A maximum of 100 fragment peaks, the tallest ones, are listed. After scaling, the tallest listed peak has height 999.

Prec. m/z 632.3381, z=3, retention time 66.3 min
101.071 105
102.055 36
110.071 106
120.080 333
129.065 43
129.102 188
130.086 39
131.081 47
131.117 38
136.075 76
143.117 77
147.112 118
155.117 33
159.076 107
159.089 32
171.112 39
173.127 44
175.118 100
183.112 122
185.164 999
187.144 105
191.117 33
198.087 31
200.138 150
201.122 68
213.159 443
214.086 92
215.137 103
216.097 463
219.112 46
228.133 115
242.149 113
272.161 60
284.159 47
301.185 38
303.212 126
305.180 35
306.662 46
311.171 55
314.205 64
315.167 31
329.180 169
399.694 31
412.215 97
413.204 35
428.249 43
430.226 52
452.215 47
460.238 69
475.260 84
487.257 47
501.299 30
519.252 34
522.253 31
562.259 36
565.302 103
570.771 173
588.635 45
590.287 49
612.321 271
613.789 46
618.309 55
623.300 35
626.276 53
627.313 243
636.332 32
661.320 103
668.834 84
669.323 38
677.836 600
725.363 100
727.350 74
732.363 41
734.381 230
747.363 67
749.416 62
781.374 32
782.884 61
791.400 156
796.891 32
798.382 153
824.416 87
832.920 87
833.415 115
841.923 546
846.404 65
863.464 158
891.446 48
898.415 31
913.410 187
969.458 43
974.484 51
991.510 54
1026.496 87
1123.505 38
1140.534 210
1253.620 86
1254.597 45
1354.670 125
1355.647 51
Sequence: LVTNITLNLDADHGDRK (almost certain, 99%)
Mods: none
Chemical formula: C80H135N25O28
Calculated monoisotopic mass: 1893.9908 Da
Mass error: +0.9 ppm
Backbone bonds with an ion: 14 of 16
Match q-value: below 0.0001
Source protein: Ricin B lectin domain-containing protein (AXG93_209s1330, A0A176VHH5)
Location: 144-160
Precursor neutral mass: 1893.992 Da
Order not shown by the fragments: L1-V2, G14-D15
Annotated peaks: 147.112 [y1], 303.212 [y2], 475.260 [y4], 612.321 [y5], 306.662 [y5 2+], 727.350 [y6], 798.382 [y7], 399.694 [y7 2+], 913.410 [y8], 1026.496 [y9], 1140.534 [y10], 570.771 [y10 2+], 1253.620 [y11], 627.313 [y11 2+], 1354.670 [y12], 677.836 [y12 2+], 734.381 [y13 2+], 791.400 [y14 2+], 841.923 [y15 2+], 213.159 [b2], 314.205 [b3], 428.249 [b4], 796.891 [b15 2+], 129.102 [y1-H2O], 130.086 [y1-NH3], 1123.505 [y10-NH3], 562.259 [y10-NH3 2+], 618.309 [y11-H2O 2+], 668.834 [y12-H2O 2+], 669.323 [y12-NH3 2+], 782.884 [y14-NH3 2+], 832.920 [y15-H2O 2+], 833.415 [y15-NH3 2+], 185.164 [a2], 173.127 [int VT-CO], 183.112 [int VT-H2O], 187.144 [int IT-CO], 198.087 [int TN-H2O], 200.138 [int NI-CO], 201.122 [int VT], 215.137 [int IT], 216.097 [int TN], 228.133 [int NI], 311.171 [int TNI-H2O], 315.167 [int VTN], 329.180 [int TNI], 430.226 [int TNIT], 110.071 [imm(H)]

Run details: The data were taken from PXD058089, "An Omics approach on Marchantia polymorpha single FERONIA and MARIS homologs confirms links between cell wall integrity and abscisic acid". The sample material stems from Marchantia polymorpha. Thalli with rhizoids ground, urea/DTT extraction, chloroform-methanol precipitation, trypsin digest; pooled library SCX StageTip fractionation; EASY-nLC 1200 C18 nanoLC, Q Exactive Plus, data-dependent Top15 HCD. Sample details: run type: fraction series; material: thallus with rhizoids; pooled conditions: Tak-1, Tak-2, Mpfer-1, Mpmri-1; extract: strong cation exchange fractionation; fraction: SCX fraction 8. Digested with trypsin. Spectra were recorded on Q Exactive Plus using HCD fragmentation.